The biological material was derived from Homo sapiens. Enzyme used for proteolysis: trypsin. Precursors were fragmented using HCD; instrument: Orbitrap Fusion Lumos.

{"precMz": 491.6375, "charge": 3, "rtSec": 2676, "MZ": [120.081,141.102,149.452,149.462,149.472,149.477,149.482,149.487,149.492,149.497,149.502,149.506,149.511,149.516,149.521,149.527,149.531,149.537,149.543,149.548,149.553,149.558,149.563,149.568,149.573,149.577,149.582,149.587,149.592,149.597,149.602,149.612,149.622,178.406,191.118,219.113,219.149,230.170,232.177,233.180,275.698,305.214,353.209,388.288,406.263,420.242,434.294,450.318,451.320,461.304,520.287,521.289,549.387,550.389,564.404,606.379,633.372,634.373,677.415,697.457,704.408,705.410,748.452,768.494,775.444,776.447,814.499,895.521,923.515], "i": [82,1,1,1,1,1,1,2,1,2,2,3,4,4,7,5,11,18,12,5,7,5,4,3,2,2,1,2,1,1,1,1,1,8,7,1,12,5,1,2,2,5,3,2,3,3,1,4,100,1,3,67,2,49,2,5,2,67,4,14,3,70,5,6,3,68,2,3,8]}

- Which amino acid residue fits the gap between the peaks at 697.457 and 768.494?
  Subtraction gives 71.037, which matches the residue mass of alanine (A) (71.037).

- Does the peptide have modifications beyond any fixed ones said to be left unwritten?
  Yes; a TMTpro tag on the N-terminus and a TMTpro tag on K8.

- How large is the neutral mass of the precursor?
  1471.891 Da, obtained as 3 × (m/z − 1.00728).

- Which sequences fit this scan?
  {"[TMTpro]-TDIAAFVK[TMTpro]": "99%"}

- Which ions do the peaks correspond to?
  - imm(F), 120.081
- internal AF-CO, 191.118
- internal AF, 219.113
- y2++, 275.698
- intact tag, 305.214
- b1, 406.263
- y1-NH3, 434.294
- y1, 451.320
- b2, 521.289
- y2, 550.389
- a3, 606.379
- b3, 634.373
- a4, 677.415
- y3, 697.457
- b4, 705.410
- a5, 748.452
- y4, 768.494
- b5, 776.447
- a6, 895.521
- b6, 923.515

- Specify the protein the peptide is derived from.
  Dual specificity mitogen-activated protein kinase kinase 3 (MAP2K3, P46734), residues 333 to 340.

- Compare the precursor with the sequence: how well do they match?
  The m/z should be 491.6371 in theory, so the error is +0.8 ppm.

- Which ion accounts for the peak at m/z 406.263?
  At m/z 406.263: b1, corresponding to the first residue (T), charge 1+.

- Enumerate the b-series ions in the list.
  b1, b2, b3, b4, b5 and b6.